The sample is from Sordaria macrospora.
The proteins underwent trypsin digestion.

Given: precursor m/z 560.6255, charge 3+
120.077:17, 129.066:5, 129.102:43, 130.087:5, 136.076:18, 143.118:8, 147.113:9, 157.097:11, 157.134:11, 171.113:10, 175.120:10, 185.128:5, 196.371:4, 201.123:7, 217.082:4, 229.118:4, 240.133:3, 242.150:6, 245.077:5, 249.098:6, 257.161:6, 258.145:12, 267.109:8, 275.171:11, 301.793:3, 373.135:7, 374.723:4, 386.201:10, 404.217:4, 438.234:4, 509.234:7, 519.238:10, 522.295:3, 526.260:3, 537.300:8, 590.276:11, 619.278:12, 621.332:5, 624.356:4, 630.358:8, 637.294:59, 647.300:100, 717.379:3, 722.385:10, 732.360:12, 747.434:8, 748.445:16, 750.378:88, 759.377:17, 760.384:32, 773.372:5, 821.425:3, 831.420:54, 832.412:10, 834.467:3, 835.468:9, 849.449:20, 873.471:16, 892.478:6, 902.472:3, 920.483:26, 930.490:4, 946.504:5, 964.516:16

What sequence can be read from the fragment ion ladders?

Precursor neutral mass is 1678.855 Da (m/z 560.6255, charge state 3+).

We read the y series from the C-terminus, starting from water plus a proton (19.018):
y1 147.113: +128.095 = K
y2 275.171: +128.058 = Q
y3 404.217: +129.046 = E
y4 519.238: +115.021 = D
y5 590.276: +71.038 = A
y6 647.300: +57.024 = G
y7 760.384: +113.084 = L/I
y8 831.420: +71.036 = A
y9 930.490: +99.070 = V
Interval from the last y ion to the full peptide (MH+): 749.37 = a gap (residues unknown)

b fragments, read from the N-terminus, starting with one proton (1.007):
b2 267.109: +266.102 = a gap that fits E + H (order open)
b4 509.234: +242.125 = a gap that fits E + L/I, or K + N (order open)
b5 637.294: +128.060 = Q
b6 750.378: +113.084 = L/I
b7 849.449: +99.071 = V
b8 920.483: +71.034 = A

These steps get as far as [266.102 Da][242.125 Da]QLVALGADEQK, leaving the gaps open. Leu and Ile weigh the same, so both are written L.

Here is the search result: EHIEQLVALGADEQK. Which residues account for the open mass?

EH weighs 266.102, for the gap of 266.102.
IE weighs 242.127, for the gap of 242.125.
The peptide's calculated mass is 1678.853 Da.

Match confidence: 99%
Ion assignments:
- 129.07: internal GA
- 129.10: y1-H2O
- 130.09: y1-NH3
- 143.12: internal VA-CO
- 147.11: y1
- 157.13: internal AL-CO
- 171.11: internal VA
- 185.13: internal AL
- 217.08: internal DE-CO
- 242.15: internal QL
- 245.08: internal DE
- 249.10: b2-H2O
- 257.16: y2-H2O
- 258.15: y2-NH3
- 267.11: b2
- 275.17: y2
- 373.14: internal DEQ
- 386.20: y3-H2O
- 404.22: y3
- 509.23: b4
- 519.24: y4
- 522.30: y10^2+
- 590.28: y5
- 619.28: b5-H2O
- 637.29: b5
- 647.30: y6
- 722.39: a6
- 732.36: b6-H2O
- 750.38: b6
- 760.38: y7
- 831.42: y8
- 832.41: b7-NH3
- 849.45: b7
- 902.47: b8-H2O
- 920.48: b8
- 930.49: y9